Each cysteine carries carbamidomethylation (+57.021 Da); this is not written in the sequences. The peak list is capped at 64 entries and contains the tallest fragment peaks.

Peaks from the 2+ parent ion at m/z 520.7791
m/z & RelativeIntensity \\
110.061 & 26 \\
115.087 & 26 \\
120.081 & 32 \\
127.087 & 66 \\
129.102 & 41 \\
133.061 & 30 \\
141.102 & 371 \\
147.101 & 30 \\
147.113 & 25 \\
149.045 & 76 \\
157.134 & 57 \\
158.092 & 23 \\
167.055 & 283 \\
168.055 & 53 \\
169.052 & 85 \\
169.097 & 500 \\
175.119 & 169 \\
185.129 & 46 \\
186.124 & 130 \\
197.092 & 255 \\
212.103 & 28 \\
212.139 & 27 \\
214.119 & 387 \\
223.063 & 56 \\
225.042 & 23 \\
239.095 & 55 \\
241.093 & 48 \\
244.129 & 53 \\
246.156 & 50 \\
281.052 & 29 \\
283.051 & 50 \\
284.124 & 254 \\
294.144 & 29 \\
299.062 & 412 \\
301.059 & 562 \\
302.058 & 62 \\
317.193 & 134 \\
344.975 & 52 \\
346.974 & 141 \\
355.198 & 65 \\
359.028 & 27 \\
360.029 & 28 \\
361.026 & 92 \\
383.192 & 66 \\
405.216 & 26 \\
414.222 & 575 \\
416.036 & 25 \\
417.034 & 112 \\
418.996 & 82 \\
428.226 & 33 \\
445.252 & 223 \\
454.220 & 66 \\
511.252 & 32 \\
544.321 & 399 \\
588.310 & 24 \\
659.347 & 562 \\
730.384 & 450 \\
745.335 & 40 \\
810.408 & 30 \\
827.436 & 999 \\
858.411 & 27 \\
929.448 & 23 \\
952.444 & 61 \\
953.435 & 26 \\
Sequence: VNPADVQAAR
ID confidence: 0.99
Other contenders: none
Modified residues: none
Monoisotopic mass: 1039.5411 Da
Precursor mass error: +2.5 ppm
Protein: Dynein regulatory complex subunit 3 (DRC3, A8IVX2)
Neutral mass: 1039.544 Da
Labelled peaks: {"y1": 175.119, "y2": 246.156, "y3": 317.193, "y4": 445.252, "y5": 544.321, "y6": 659.347, "y7": 730.384, "y8": 827.436, "y8²⁺": 414.222, "b2": 214.119, "y1-NH3": 158.092, "y4-NH3": 428.226, "y8-NH3": 810.408, "y8-H2O²⁺": 405.216, "b2-NH3": 197.092, "b3-NH3": 294.144, "a2": 186.124, "internal PA-CO": 141.102, "internal PA": 169.097, "internal NP": 212.103, "internal PAD": 284.124, "internal PADV": 383.192, "internal PADVQ": 511.252}

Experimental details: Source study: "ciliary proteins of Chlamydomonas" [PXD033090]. This one is from Chlamydomonas reinhardtii. Sample conditions: strain: 21gr (CC-1690, mt+); genotype: wild type; material: cilia. Peptides were produced with trypsin as the protease. Note that the data were acquired on Q Exactive HF with HCD fragmentation.